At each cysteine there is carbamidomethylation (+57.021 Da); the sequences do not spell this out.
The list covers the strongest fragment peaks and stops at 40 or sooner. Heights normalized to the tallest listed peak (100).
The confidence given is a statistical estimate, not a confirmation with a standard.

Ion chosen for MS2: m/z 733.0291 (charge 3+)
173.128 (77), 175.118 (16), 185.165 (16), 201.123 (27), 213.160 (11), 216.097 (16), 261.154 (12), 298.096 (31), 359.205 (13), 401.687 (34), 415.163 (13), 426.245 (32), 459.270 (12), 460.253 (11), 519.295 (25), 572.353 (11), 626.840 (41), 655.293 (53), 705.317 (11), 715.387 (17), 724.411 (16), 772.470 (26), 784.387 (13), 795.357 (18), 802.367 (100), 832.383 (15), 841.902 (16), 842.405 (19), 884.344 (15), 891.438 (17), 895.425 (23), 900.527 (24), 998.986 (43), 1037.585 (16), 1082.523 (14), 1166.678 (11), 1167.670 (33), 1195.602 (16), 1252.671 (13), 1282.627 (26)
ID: SLSQVDRPVNGEIPNTGGDNK [good]
Calculated monoisotopic mass: 2196.0771 Da | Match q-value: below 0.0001 | Neutral mass: 2196.065 Da | Stretches of unproven order: S1-L2, S3-Q4, R7-E12, N15-D19, N20-K21
Fragment assignments: 173.128 = a2, 201.123 = b2, 216.097 = internal-TGG, 261.154 = y2, 401.687 = y8(2+), 705.317 = y7, 784.387 = y15(2+), 802.367 = y8, 841.902 = y16(2+), 842.405 = y16(2+) M+1, 891.438 = y17(2+), 998.986 = y19(2+), 1282.627 = b12

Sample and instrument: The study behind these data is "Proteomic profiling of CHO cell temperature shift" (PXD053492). The sample under study is from Cricetulus griseus. Experimental condition: strain: CHO-K1 (monoclonal antibody producing); material: cells; medium: SFM-II; treatment: 37 °C (no shift). Digestion of the proteins employed trypsin. Which instrument and fragmentation? Orbitrap Eclipse and HCD.